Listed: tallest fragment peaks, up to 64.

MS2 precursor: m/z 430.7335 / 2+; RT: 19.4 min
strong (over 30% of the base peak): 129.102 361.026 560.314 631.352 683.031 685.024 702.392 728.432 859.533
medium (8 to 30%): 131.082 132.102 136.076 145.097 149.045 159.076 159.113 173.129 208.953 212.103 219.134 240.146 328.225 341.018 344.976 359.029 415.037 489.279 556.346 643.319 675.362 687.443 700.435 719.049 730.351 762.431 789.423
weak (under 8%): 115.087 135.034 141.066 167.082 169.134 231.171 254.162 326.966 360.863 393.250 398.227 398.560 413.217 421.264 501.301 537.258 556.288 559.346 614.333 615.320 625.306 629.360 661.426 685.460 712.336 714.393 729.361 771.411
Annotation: 132.102 = y1; 219.134 = y2; 489.279 = y4; 560.314 = y5; 631.352 = y6; 702.392 = y7; 789.423 = y8; 159.076 = b2; 729.361 = b8; 771.411 = y8-H2O; 141.066 = b2-H2O; 212.103 = b3-H2O; 625.306 = b7-NH3; 712.336 = b8-NH3; 131.082 = a2
First choice: ASAAARNSL, confident
Modifications: none | Theoretical neutral mass: 859.4512 Da | Source protein: RNA-binding protein 4 (RBM4, Q9BWF3) | Position in protein: 336-344 | Neutral mass: 859.452 Da | Order not shown by the fragments: R6-N7

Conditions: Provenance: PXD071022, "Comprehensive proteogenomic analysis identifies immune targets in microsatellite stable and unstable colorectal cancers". Sample origin: Homo sapiens. Sample details: material: primary tumor tissue (colon); clinical group: colorectal adenocarcinoma; extract: HLA class I peptides (W6/32 immunoprecipitation). The peptides were measured without protease digestion. The spectra were recorded on Orbitrap Ascend.